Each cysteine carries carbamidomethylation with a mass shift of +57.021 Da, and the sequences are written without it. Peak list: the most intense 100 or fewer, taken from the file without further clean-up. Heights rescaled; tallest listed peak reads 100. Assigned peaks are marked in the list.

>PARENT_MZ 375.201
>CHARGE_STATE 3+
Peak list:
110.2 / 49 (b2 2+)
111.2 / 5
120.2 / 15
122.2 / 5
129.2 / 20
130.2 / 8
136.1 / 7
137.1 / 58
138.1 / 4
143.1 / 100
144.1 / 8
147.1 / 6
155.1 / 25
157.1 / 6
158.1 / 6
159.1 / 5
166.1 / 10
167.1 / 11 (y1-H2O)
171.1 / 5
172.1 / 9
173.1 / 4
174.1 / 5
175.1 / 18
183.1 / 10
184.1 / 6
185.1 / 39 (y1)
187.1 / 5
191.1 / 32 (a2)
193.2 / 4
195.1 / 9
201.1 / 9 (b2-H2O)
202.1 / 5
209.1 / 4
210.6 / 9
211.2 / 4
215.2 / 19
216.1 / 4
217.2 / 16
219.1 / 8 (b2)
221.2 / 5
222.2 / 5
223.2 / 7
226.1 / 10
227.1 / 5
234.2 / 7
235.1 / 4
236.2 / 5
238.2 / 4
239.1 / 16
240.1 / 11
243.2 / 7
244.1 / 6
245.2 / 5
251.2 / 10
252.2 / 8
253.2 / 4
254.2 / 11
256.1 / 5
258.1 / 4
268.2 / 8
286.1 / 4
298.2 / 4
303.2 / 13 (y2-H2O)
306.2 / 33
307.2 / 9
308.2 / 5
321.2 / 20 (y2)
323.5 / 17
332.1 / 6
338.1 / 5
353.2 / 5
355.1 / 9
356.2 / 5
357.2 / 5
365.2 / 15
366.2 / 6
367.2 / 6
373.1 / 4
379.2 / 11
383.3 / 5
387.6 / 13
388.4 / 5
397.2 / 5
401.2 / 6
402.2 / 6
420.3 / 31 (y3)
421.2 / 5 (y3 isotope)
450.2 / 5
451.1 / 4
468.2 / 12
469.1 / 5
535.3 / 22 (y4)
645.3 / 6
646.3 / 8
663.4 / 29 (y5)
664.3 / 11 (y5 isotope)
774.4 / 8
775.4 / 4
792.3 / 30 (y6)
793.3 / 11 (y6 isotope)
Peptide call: SMIEQDVK[+8.0142]R[+10.0083]
P(correct): 99%
Alternative assignments: none found
PTMs: a heavy SILAC label on K8 and a heavy SILAC label on R9
Molecular formula: C33[13C]12H80N8[15N]6O16S
Calculated monoisotopic mass: 1122.5822 Da
Matched intensity: 28%
Protein's organism: Homo sapiens
Measured neutral mass: 1122.581 Da
Residues the ladder does not order: S1-M2

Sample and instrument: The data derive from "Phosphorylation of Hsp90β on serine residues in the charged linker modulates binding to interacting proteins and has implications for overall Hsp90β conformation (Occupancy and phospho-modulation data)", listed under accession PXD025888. Sample from Homo sapiens. The spectra were recorded on Orbitrap Fusion. The fragment scans are low resolution (about ±0.5 m/z).